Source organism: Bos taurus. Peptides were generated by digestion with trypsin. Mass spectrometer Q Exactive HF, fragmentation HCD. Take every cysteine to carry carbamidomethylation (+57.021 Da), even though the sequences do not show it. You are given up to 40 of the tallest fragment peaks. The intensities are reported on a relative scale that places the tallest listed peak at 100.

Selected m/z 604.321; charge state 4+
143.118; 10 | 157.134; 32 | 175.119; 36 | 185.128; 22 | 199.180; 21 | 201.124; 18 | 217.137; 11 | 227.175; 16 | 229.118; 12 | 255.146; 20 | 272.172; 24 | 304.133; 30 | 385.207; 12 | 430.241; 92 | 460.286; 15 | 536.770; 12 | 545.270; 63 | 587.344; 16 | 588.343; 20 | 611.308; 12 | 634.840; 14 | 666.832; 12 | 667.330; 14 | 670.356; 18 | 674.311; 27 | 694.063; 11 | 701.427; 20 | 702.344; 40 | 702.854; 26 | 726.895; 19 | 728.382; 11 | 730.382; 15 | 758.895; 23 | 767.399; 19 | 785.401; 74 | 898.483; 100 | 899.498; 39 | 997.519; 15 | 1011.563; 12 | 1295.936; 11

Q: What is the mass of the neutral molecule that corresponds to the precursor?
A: 2413.255 Da = 4 × (m/z − 1.00728).

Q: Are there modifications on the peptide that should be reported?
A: Yes, as follows: oxidation on M12.

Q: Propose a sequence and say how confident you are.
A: LKDLEEGILALM(+15.99)RELEDGTPR (secure)

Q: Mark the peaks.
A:
157.134	LA-CO internal
175.119	y1+
185.128	LA internal
199.180	IL-CO internal
201.124	DL-CO internal
227.175	IL internal
229.118	DL internal
255.146	y2-NH3+
272.172	y2+
430.241	y4+
536.770	y9++
545.270	y5+
666.832	y11++
667.330	y11++ isotope
670.356	y12-CH4SO++
674.311	y6+
702.344	y12++
726.895	y13-CH4SO++
728.382	b6+
758.895	y13++
767.399	b7-H2O+
785.401	b7+
898.483	b8+
1011.563	b9+

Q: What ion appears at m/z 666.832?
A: The peak at m/z 666.832 belongs to y11++, i.e. the last 11 residues (LMRELEDGTPR), charge 2+.

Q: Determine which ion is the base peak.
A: What appears at m/z 898.483 is b8+, namely the first 8 residues (LKDLEEGI), charge 1+.

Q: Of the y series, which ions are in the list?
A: y1, y2, y4, y5, y6, y9, y11, y12 and y13.

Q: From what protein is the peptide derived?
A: Somatotropin (GH1, P01246), residues 139 to 159; it is shared, with other genes numbering 4.